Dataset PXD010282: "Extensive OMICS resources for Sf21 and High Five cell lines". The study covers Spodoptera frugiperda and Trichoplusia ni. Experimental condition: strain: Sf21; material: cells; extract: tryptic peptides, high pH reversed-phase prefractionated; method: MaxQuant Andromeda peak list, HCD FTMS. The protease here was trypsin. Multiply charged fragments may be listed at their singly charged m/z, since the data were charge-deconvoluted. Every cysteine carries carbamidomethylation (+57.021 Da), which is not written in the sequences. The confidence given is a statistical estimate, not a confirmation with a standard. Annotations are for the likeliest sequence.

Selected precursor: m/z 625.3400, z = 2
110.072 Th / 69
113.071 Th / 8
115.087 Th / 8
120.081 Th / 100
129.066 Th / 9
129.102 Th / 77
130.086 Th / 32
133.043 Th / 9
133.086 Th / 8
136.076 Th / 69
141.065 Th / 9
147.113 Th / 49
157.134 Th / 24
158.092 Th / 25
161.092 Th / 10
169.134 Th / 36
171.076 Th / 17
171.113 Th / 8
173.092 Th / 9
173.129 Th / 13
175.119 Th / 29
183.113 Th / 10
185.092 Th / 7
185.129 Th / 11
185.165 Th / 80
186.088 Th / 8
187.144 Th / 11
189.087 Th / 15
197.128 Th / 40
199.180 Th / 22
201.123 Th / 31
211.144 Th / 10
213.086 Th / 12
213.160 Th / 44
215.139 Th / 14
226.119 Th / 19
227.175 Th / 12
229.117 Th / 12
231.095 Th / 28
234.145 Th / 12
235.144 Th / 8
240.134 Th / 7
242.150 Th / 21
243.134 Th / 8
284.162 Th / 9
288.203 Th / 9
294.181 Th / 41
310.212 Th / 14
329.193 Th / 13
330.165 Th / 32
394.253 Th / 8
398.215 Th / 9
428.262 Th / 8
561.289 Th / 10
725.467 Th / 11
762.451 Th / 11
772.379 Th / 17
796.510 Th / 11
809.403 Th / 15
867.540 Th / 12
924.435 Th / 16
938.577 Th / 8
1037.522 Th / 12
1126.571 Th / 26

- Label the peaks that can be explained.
  147.11 (y1); 561.29 (y5); 809.40 (y7); 924.44 (y8); 1037.52 (y9); 213.16 (b2); 129.10 (y1-H2O); 130.09 (y1-NH3); 185.17 (a2); 330.17 (internal LDT); 120.08 (imm(F))

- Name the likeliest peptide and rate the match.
  VLLDTFGDEIK
Reliability: 0.99
Next best: none